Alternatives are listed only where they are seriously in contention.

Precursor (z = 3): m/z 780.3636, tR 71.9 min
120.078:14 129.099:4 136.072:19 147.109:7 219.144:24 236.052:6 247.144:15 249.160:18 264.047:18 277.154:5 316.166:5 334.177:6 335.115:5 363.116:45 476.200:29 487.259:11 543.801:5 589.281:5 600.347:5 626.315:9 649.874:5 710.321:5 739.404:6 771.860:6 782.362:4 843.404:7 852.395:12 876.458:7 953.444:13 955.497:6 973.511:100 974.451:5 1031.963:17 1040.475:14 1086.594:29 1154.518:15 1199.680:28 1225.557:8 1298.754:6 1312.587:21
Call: YLDC(mmts)INNVAHVGHC(mmts)HPEVVK (0.60)
Fragment annotation:
120.078 14 ?
129.099 4 ?
136.072 19 ?
147.109 7 ?
219.144 24 ?
236.052 6 ?
247.144 15 ?
249.160 18 a2
264.047 18 ?
277.154 5 b2
316.166 5 ?
334.177 6 ?
335.115 5 ?
363.116 45 ?
476.200 29 ?
487.259 11 ?
543.801 5 ?
589.281 5 ?
600.347 5 ?
626.315 9 ?
649.874 5 ?
710.321 5 ?
739.404 6 ?
771.860 6 ?
782.362 4 ?
843.404 7 y15(2+)
852.395 12 ?
876.458 7 ?
953.444 13 ?
955.497 6 ?
973.511 100 ?
974.451 5 y17(2+)
1031.963 17 y18(2+)
1040.475 14 ?
1086.594 29 ?
1154.518 15 ?
1199.680 28 ?
1225.557 8 ?
1298.754 6 ?
1312.587 21 ?
Probable second peptide in the scan: VFSANSTAAC(mmts)TELAK, 2+, precursor 779.87. Ions: b2 247.144, b3 334.177, y6 710.321, y8 852.395, y9 953.444, y10 1040.475, y11 1154.518, y12 1225.557, y13 1312.587

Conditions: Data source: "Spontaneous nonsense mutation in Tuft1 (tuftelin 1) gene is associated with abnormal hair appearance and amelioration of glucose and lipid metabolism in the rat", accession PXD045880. The sample analysed here came from Rattus norvegicus. Proteolysis: trypsin. Instrument used: Orbitrap Exploris 480. Fragmentation used: HCD.